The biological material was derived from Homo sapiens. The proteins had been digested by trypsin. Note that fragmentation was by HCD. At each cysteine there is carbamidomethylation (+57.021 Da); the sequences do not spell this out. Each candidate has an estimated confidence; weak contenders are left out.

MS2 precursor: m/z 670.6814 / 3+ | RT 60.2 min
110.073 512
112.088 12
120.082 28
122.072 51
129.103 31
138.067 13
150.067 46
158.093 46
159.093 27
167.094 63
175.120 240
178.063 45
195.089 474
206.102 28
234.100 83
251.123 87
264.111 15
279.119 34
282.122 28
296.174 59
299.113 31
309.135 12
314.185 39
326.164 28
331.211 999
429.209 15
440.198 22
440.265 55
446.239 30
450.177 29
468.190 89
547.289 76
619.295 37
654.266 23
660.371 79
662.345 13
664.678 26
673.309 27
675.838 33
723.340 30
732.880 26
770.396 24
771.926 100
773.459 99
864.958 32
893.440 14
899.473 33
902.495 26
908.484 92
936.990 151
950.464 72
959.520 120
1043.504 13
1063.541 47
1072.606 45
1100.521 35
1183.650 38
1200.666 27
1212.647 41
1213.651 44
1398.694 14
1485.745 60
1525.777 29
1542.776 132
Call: HGSGEWRQLGELLTDGVR
Confidence: 99%
Other possibilities: none
Elemental formula: C86H136N28O28
Calculated mass: 2009.0079 Da
Mass error: +7.2 ppm
Matched intensity: 74%
Cleavages seen: 15 of 17
Protein match: Interferon regulatory factor 2-binding protein 1 (IRF2BP1, Q8IU81)
Location: 322-339
Protein's organism: Homo sapiens
Observed mass: 2009.022 Da
Fragment matches: immonium H = 110.073, immonium R-NH3 = 112.088, y1-NH3 = 158.093, immonium W = 159.093, a2 = 167.094, y1 = 175.120, b2 = 195.089, b3-H2O = 264.111, b3 = 282.122, y3-NH3 = 314.185, y3 = 331.211, y4-NH3 = 429.209, y4 = 446.239, b5-H2O = 450.177, b5 = 468.190, y5 = 547.289, b11++ = 619.295, b6 = 654.266, y6 = 660.371, precursor-H2O+++ = 664.678, b12++ = 675.838, y13++ = 771.926, y7 = 773.459, y15++ = 864.958, y16-H2O++ = 899.473, y8 = 902.495, y16++ = 908.484, y17++ = 936.990, y9 = 959.520, y10 = 1072.606, y11-NH3 = 1183.650, y11 = 1200.666